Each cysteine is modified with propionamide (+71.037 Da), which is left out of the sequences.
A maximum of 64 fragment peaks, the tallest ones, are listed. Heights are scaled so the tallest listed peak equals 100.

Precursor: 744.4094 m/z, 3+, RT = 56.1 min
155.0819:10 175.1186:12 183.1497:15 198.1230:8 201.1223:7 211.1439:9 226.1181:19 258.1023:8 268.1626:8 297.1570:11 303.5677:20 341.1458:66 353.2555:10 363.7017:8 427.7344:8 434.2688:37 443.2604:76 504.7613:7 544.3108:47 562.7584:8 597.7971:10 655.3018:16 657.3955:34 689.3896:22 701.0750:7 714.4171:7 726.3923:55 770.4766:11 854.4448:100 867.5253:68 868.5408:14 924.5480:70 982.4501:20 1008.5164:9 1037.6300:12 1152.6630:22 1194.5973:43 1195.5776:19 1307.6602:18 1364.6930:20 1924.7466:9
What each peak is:
| m/z | ion |
|---|---|
| 443.2604 | y4 |
| 544.3108 | y5 |
| 657.3955 | y6 |
| 770.4766 | y7 |
| 867.5253 | y8 |
| 434.2688 | y8^2+ |
| 924.5480 | y9 |
| 1037.6300 | y10 |
| 1152.6630 | y11 |
| 689.3896 | y14^2+ |
| 726.3923 | b7 |
| 363.7017 | b7^2+ |
| 854.4448 | b8 |
| 427.7344 | b8^2+ |
| 1008.5164 | b10 |
| 504.7613 | b10^2+ |
| 1194.5973 | b12 |
| 597.7971 | b12^2+ |
| 1307.6602 | b13 |
| 1364.6930 | b14 |
| 201.1223 | y2-NH3 |
| 155.0819 | int PG |
| 183.1497 | int PL-CO |
| 198.1230 | int QP-CO |
| 211.1439 | int PL |
| 226.1181 | int QP |
| 297.1570 | int PQA |
| 341.1458 | int DQP |
Rank 1: LRVNAGDQPGADLGPLITPQAK
Confidence: 99%
Modifications: none; Calculated mass: 2230.2070 Da; Precursor error: -0.3 ppm; Matched intensity: 84%; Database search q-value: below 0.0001; Source protein: Methylmalonate-semialdehyde/malonate-semialdehyde dehydrogenase [acylating], mitochondrial (ALDH6A1, Q07536); Precursor neutral mass: 2230.206 Da; Residues whose order the peaks leave open: L1-D7, P9-G10, P19-K22

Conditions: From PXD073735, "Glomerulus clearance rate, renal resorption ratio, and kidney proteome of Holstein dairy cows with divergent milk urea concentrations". Sample organism: Bos taurus. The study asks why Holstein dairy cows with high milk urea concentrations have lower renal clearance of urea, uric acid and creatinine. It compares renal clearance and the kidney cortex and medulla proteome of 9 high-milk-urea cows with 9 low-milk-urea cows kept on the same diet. Experimental condition: strain: German Holstein; material: kidney cortex and medulla; medium: total mixed ration, 15% crude protein. Proteolysis: trypsin. The data come from Q Exactive HF.